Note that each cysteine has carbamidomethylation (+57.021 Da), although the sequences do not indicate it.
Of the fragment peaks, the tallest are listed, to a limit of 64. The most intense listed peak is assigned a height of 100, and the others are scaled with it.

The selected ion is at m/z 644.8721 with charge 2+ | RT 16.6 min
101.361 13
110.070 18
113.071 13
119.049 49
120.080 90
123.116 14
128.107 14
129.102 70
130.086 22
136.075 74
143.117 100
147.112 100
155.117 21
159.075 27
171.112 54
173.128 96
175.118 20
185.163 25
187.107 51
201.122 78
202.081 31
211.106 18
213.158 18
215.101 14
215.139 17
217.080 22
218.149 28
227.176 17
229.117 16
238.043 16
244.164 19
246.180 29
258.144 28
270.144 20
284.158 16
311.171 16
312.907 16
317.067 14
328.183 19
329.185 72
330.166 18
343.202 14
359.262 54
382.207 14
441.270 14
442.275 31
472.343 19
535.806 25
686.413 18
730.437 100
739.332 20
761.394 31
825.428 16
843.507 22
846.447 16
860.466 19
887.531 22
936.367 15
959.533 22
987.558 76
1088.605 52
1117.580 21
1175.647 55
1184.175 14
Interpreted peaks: y1 (147.112); y2 (246.180); y3 (359.262); y4 (472.343); y6 (730.437); y7 (843.507); y9 (987.558); y10 (1088.605); y11 (1175.647); b2 (201.122); y1-18 (129.102); y1-17 (130.086); y10-18^2 (535.806); b3-18 (284.158); a2 (173.128); int GSI (258.144); int SIE (330.166)
Leading candidate: LSTGSIEEILVK (almost certain, 99%)
Modifications: none
Chemical formula: C57H101N13O20
Bond coverage: 9 of 11
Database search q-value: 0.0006
Protein match: Acyl-CoA synthetase short-chain family member B, mitochondrial (aslB, Q554Z5)
Position in protein: 560-571
Protein's organism: Dictyostelium discoideum
Residues the ladder does not order: G4-S5

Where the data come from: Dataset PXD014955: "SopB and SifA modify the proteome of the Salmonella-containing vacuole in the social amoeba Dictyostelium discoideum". The study's record names Dictyostelium discoideum and Salmonella enterica subsp. enterica serovar Typhimurium str. 14028S. Conditions of this sample: fraction: gel slice 4. Proteolysis was carried out with trypsin. Acquisition details: instrument Q Exactive, fragmentation HCD.